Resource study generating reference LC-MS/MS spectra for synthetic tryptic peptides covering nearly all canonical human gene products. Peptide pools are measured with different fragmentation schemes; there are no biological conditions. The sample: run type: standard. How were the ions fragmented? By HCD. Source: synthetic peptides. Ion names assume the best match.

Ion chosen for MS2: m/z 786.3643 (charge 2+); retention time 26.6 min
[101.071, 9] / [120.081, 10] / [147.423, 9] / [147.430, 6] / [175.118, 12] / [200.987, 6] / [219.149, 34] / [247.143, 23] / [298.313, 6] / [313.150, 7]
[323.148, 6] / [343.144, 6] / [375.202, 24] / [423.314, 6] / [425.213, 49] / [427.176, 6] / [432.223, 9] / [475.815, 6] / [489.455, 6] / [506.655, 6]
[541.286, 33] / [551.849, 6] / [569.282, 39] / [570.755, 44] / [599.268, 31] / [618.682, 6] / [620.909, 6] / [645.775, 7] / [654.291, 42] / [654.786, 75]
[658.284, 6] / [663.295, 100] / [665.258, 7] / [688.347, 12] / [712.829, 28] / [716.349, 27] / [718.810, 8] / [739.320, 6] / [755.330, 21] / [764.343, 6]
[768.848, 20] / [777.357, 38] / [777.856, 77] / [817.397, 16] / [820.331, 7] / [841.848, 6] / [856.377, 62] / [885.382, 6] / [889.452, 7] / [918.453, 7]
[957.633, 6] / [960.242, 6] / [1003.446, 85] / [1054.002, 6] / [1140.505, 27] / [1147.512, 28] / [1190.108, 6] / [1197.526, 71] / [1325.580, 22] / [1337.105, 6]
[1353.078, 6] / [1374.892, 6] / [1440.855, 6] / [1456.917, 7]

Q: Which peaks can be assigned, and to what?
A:
175.118	y1 +R
425.213	y3 +SY
755.330	y6 +TND
856.377	y7 +T
1003.446	y8 +F
1140.505	y9 +H
570.755	y9++
1197.526	y10 +G
599.268	y10++
1325.580	y11 +Q
663.295	y11++
712.829	y12++ +V
247.143	b2 +FV
375.202	b3 +Q
432.223	b4 +G
569.282	b5 +H
716.349	b6 +F
817.397	b7 +T
1147.512	b10 +TND
654.786	y11-NH3++
219.149	a2
541.286	a5
777.357	parent-H2O++
777.856	parent-NH3++
323.148	internal QGH
101.071	imm. Q
120.081	imm. F

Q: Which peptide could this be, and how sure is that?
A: FVQGHFTTNDSYR
Match probability: 99%

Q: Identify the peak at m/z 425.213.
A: m/z 425.213: y3, the last 3 residues (SYR), charge 1+.